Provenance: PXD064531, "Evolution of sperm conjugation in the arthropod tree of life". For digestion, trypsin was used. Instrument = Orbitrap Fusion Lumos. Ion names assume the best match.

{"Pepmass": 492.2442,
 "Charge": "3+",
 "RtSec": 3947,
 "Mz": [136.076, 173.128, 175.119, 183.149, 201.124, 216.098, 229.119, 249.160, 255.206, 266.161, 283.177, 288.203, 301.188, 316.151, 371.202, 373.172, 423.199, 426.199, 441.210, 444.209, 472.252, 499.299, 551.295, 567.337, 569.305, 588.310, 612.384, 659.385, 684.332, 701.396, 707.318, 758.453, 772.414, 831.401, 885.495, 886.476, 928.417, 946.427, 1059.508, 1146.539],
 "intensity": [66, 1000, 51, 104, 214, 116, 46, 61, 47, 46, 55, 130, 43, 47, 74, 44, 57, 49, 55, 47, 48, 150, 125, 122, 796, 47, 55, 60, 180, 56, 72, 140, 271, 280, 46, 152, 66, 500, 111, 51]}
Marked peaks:
| m/z | ion |
|---|---|
| 173.128 | a2+ |
| 201.124 | b2+ |
| 216.098 | int. AGS |
| 229.119 | int. LD |
| 266.161 | y2-H2O+ |
| 316.151 | int. SLD |
| 371.202 | y3+ |
| 373.172 | int. GSLD |
| 423.199 | int. PTSH |
| 472.252 | y4+ |
| 551.295 | y5-H2O+ |
| 569.305 | y5+ |
| 684.332 | y6+ |
| 831.401 | y7+ |
| 928.417 | y8-H2O+ |
| 946.427 | y8+ |
| 1059.508 | y9+ |
| 1146.539 | y10+ |
Sequences that fit:
* SIAGSLDFDPTSHK (confident)
Molecular formula: C64H99N17O23
Monoisotopic mass: 1473.7100 Da
Precursor mass error: +0.5 ppm
Explained intensity: 67%
Backbone bonds with an ion: 9 of 13
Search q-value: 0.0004
Source protein: aconitate hydratase (g.37025, A0A1B6G2I2)
Position in protein: 273-286
Peptide ends: one end was not made by the enzyme
Order not fixed by the main ion series: S1-I2, A3-G4, S12-K14